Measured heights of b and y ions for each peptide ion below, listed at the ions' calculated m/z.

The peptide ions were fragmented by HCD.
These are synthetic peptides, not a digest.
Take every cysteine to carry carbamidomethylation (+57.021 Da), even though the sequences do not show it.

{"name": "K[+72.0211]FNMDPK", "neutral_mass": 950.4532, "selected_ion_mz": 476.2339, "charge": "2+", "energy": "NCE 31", "mzs": [147.113, 244.166, 297.141, 348.192, 359.193, 462.235, 490.233, 593.275, 604.276, 708.302, 751.344], "intensities": [519, 999, 17, 122, 19, 189, 36, 60, 92, 98, 94], "ann": ["y1", "y2", "b4^2", "b2", "y3", "b3", "y4", "b4", "y5", "b5", "y6"]}

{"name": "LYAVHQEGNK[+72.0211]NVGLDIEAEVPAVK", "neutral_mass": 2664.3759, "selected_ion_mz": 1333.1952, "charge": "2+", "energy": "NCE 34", "mzs": [147.113, 246.181, 277.155, 317.218, 348.192, 414.271, 513.340, 584.319, 642.382, 712.378, 713.360, 741.870, 841.420, 855.926, 898.442, 955.546, 1012.485, 1070.573, 1212.601, 1240.678, 1326.644, 1339.747, 1425.712, 1453.790, 1482.734, 1595.818, 1710.845], "intensities": [80, 221, 150, 67, 178, 999, 92, 102, 37, 162, 95, 27, 114, 29, 31, 34, 81, 26, 107, 55, 167, 20, 93, 23, 33, 41, 40], "ann": ["y1", "y2", "b2", "y3", "b3", "y4", "y5", "b5", "y6", "b6", "b12^2", "b13^2", "b7", "b15^2", "b8", "y9", "b9", "y10", "b10", "y12", "b11", "y13", "b12", "y14", "b13", "b14", "b15"]}

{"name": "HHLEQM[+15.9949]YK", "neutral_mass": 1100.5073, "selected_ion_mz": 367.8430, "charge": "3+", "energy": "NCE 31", "mzs": [138.066, 147.113, 194.608, 259.130, 275.125, 293.139, 310.176, 323.159, 388.209, 457.212, 478.208, 517.252, 585.270, 645.310, 714.313, 792.346], "intensities": [124, 417, 159, 604, 999, 99, 333, 635, 233, 246, 53, 270, 191, 163, 101, 26], "ann": ["b2^2", "y1", "b3^2", "b4^2", "b2", "y4^2", "y2", "b5^2", "b3", "y3", "b7^2", "b4", "y4", "b5", "y5", "b6"]}

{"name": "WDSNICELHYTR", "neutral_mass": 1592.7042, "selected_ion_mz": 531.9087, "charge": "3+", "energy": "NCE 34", "mzs": [175.119, 276.167, 288.648, 302.114, 345.190, 389.146, 439.230, 489.727, 546.269, 576.289, 603.290, 646.806, 689.373, 704.320, 818.416, 978.446, 1091.530, 1205.573], "intensities": [474, 159, 225, 95, 45, 27, 579, 263, 157, 745, 75, 119, 357, 72, 418, 999, 216, 34], "ann": ["y1", "y2", "y4^2", "b2", "y5^2", "b3", "y3", "y7^2", "y8^2", "y4", "y9^2", "y10^2", "y5", "y11^2", "y6", "y7", "y8", "y9"]}

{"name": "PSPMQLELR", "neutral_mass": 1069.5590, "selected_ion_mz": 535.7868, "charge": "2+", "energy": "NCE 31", "mzs": [175.119, 185.092, 282.145, 288.203, 329.698, 395.218, 413.185, 417.246, 443.744, 487.260, 530.330, 541.244, 654.328, 658.388, 783.371, 789.429, 886.482, 973.514], "intensities": [172, 484, 6, 261, 21, 65, 6, 132, 884, 126, 203, 15, 21, 544, 14, 359, 999, 299], "ann": ["y1", "b2", "b3", "y2", "y5^2", "y6^2", "b4", "y3", "y7^2", "y8^2", "y4", "b5", "b6", "y5", "b7", "y6", "y7", "y8"]}

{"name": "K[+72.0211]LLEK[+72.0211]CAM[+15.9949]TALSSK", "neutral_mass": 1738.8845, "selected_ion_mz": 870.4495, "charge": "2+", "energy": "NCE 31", "mzs": [147.113, 234.145, 314.207, 321.177, 427.292, 434.261, 492.728, 505.298, 556.334, 606.346, 710.365, 753.881, 756.450, 824.418, 916.481, 987.518, 1419.722], "intensities": [888, 216, 999, 583, 631, 279, 156, 163, 119, 123, 76, 30, 16, 23, 26, 14, 386], "ann": ["y1", "y2", "b2", "y3", "b3", "y4", "y9^2", "y5", "b4", "y6", "b11^2", "b12^2", "b5", "y8", "b6", "b7", "b11"]}

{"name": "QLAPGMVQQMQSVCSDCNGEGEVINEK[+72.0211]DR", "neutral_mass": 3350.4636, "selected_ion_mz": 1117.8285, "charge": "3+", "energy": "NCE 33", "mzs": [175.119, 242.150, 290.146, 313.187, 490.262, 619.305, 697.370, 716.339, 733.348, 846.432, 945.500, 953.487, 1074.543, 1084.528, 1131.564, 1260.607, 1317.628, 1398.687], "intensities": [957, 322, 108, 359, 424, 240, 162, 137, 999, 842, 706, 177, 622, 191, 998, 144, 371, 176], "ann": ["y1", "b2", "y2", "b3", "y3", "y4", "b7", "y12^2", "y5", "y6", "y7", "b9", "y8", "b10", "y9", "y10", "y11", "b13"]}

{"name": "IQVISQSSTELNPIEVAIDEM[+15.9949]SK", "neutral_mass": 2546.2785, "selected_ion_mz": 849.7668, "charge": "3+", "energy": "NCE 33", "mzs": [147.113, 234.145, 242.150, 341.218, 454.302, 541.334, 669.393, 756.425, 843.457, 1073.547, 1186.631, 1300.674], "intensities": [160, 152, 999, 833, 255, 74, 163, 124, 33, 210, 41, 144], "ann": ["y1", "y2", "b2", "b3", "b4", "b5", "b6", "b7", "b8", "b10", "b11", "b12"]}

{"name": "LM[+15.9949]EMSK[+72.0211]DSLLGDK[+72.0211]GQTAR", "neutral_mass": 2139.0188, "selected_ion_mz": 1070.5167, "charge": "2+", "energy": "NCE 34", "mzs": [175.119, 246.156, 261.127, 347.204, 390.169, 521.210, 532.284, 732.400, 847.427, 904.448, 1017.532, 1130.616, 1217.648, 1332.675, 1532.792, 1619.823, 1750.864, 1879.907], "intensities": [263, 99, 328, 191, 615, 68, 304, 858, 167, 999, 648, 285, 542, 494, 219, 366, 141, 123], "ann": ["y1", "y2", "b2", "y3", "b3", "b4", "y5", "y6", "y7", "y8", "y9", "y10", "y11", "y12", "y13", "y14", "y15", "y16"]}

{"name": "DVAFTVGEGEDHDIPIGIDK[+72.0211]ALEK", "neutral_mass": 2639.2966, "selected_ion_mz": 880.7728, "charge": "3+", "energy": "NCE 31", "mzs": [147.113, 215.103, 276.155, 286.140, 389.239, 433.208, 460.277, 534.256, 578.335, 629.273, 633.324, 660.393, 686.786, 690.346, 760.920, 775.420, 818.433, 848.397, 882.954, 888.504, 911.465, 933.449, 945.525, 1004.497, 1005.452, 1054.031, 1058.609, 1104.555, 1120.479, 1155.662, 1178.089, 1213.608, 1268.746, 1372.565, 1383.773, 1485.649, 1520.832], "intensities": [133, 999, 132, 718, 143, 99, 96, 85, 152, 9, 24, 134, 4, 14, 24, 221, 39, 12, 7, 31, 64, 5, 275, 244, 7, 132, 43, 152, 10, 520, 90, 98, 49, 33, 39, 47, 18], "ann": ["y1", "b2", "y2", "b3", "y3", "b4", "y4", "b5", "y10^2", "b12^2", "b6", "y5", "b13^2", "b7", "y13^2", "y6", "y14^2", "b16^2", "y15^2", "y7", "y16^2", "b18^2", "y8", "y18^2", "b10", "y19^2", "y9", "y20^2", "b11", "y10", "y21^2", "y22^2", "y11", "b13", "y12", "b14", "y13"]}

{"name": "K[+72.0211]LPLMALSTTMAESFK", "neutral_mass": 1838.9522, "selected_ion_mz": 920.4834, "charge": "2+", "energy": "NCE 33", "mzs": [147.113, 294.181, 314.207, 381.213, 411.260, 510.256, 524.344, 581.293, 712.333, 726.422, 813.381, 914.429, 1001.461, 1114.545, 1185.582, 1316.622, 1429.707, 1526.759], "intensities": [315, 113, 594, 290, 150, 146, 104, 272, 217, 94, 265, 336, 999, 586, 792, 692, 203, 888], "ann": ["y1", "y2", "b2", "y3", "b3", "y4", "b4", "y5", "y6", "b6", "y7", "y8", "y9", "y10", "y11", "y12", "y13", "y14"]}

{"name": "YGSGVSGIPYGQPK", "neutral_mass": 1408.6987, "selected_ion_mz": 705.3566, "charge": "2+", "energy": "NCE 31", "mzs": [147.113, 221.092, 244.166, 365.146, 372.224, 429.246, 430.237, 464.214, 523.287, 551.246, 592.309, 608.267, 689.362, 721.352, 802.446, 818.404, 859.467, 946.499, 1038.489, 1045.568, 1102.589, 1166.548, 1189.621, 1246.643], "intensities": [166, 235, 368, 72, 33, 86, 44, 70, 2, 34, 47, 24, 999, 47, 63, 3, 173, 475, 15, 58, 43, 2, 56, 54], "ann": ["y1", "b2", "y2", "b4", "y3", "y4", "y8^2", "b5", "y10^2", "b6", "y5", "b7", "y6", "b8", "y7", "b9", "y8", "y9", "b11", "y10", "y11", "b12", "y12", "y13"]}

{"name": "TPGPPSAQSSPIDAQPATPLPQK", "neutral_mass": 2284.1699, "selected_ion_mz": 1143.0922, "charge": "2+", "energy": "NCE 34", "mzs": [275.171, 353.182, 372.224, 485.308, 582.361, 683.409, 851.499], "intensities": [62, 104, 999, 81, 338, 94, 205], "ann": ["y2", "b4", "y3", "y4", "y5", "y6", "y8"]}